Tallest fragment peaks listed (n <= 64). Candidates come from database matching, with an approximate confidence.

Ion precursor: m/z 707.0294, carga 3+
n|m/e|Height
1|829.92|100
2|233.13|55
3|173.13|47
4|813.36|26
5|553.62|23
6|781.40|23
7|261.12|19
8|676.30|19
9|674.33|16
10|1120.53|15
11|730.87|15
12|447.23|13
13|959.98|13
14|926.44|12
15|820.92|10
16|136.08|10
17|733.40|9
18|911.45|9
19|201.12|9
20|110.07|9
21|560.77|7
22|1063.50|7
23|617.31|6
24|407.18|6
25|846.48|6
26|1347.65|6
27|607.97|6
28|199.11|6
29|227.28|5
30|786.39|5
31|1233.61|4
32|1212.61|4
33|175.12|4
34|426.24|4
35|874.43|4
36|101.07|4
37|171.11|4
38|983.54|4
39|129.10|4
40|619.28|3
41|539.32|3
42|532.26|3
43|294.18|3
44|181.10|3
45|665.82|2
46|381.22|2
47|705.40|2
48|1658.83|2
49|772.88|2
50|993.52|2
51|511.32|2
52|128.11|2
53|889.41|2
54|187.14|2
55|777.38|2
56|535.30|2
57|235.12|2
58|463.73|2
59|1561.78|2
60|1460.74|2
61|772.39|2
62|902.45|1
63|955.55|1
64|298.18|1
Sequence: TVPYPTLNLGHIHGGDASNR
Posterior probability: 0.99
Modified residues: none; Formula: C92H143N29O29; Explained intensity: 85%; Backbone bonds with an ion: 15 of 19; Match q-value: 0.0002; Measured neutral mass: 2118.066 Da; Stretches of unproven order: T1-V2, G15-D16, A17-N19
Interpreted peaks: 829.92 -> y16++ | 233.13 -> int PY-CO | 173.13 -> a2+ | 813.36 -> y8+ | 781.40 -> y15++ | 261.12 -> int PY | 676.30 -> y7+ | 674.33 -> y13++ | 1120.53 -> y11+ | 730.87 -> y14++ | 447.23 -> y4+ | 959.98 -> y18++ | 926.44 -> y9+ | 820.92 -> y16-H2O++ | 136.08 -> imm. Y | 911.45 -> y17++ | 201.12 -> b2+ | 110.07 -> imm. H | 560.77 -> y11++ | 1063.50 -> y10+ | 617.31 -> y12++ | 407.18 -> y8++ | 1347.65 -> y13+ | 607.97 -> y17+++ | 199.11 -> int PT | 1233.61 -> y12+ | 175.12 -> y1+ | 426.24 -> int PTLN | 171.11 -> int LG | 619.28 -> y6+ | 539.32 -> int PTLNL | 532.26 -> y10++ | 181.10 -> int PT-H2O | 665.82 -> y13-NH3++ | 1658.83 -> y16+ | 772.88 -> y15-NH3++ | 463.73 -> y9++ | 1561.78 -> y15+ | 1460.74 -> y14+ | 772.39 -> y15-H2O++ | 902.45 -> y17-H2O++ | 298.18 -> b3+

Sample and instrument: The peptides come from proteins digested with trypsin. Fragmentation was carried out by HCD.